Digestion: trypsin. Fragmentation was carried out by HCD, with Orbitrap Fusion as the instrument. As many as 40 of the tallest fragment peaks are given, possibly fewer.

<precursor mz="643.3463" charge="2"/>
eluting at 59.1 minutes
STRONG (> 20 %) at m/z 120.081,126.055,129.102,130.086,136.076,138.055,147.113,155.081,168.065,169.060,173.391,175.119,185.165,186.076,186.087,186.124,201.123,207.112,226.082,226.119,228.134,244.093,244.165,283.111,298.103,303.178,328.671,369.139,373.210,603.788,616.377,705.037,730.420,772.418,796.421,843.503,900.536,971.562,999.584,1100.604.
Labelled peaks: 175.12 = y1 | 303.18 = y2 | 616.38 = y5 | 730.42 = y6 | 843.50 = y7 | 971.56 = y9 | 1100.60 = y10 | 186.09 = b2 | 169.06 = b2-NH3 | 298.10 = b3-NH3 | 369.14 = b4-NH3
Peptide: ANEAGINTVIQR [70%] or ANEAGINTVLQR [25%]
Precursor neutral mass: 1284.678 Da